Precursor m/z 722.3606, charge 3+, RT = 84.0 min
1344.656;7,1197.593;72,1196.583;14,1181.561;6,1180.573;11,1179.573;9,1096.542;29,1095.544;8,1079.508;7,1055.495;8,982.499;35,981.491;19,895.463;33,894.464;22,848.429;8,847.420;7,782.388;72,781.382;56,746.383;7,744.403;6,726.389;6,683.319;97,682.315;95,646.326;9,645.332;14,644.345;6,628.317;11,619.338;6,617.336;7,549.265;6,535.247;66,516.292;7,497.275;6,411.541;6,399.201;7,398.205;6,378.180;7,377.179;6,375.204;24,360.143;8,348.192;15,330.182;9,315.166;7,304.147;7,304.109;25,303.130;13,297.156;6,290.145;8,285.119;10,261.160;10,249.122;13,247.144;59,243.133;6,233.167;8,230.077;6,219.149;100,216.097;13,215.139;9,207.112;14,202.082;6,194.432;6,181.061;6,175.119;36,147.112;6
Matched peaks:
147.11: y1
375.20: y3
746.38: y6
847.42: y7
261.16: b2
617.34: b5
233.17: a2
848.43: y7 M+1
Assignment: LFLNETQTEEITEEIPMK
How sure: very likely
Modified residues: none | Formula: C95H153N21O34S | Theoretical neutral mass: 2164.0610 Da | Precursor mass error: -0.5 ppm | Share of listed intensity explained: 6% | Bond coverage: 6 of 17 | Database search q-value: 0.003 | Protein: Isoleucine--tRNA ligase, cytoplasmic (IARS1, A0AAA9TK25) | Organism: Bos taurus | Measured neutral mass: 2164.060 Da | Residues the ladder does not order: L1-F2, L3-E5, T6-I11, E13-I15, P16-M17
Looks chimeric with: VFTNSLVFGTSDR, 2+, precursor 721.87. Ions: y1 175.12, b2 247.14, y2 290.15, b3 348.19, y3 377.18, y5 535.25, b5 549.27, y6 682.32, y7 781.38, y8 894.46, y10 1095.54, y11 1196.58

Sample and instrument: Sample organism: Bos taurus. The protease used was trypsin. The instrument was Q Exactive HF, and the fragmentation method was HCD.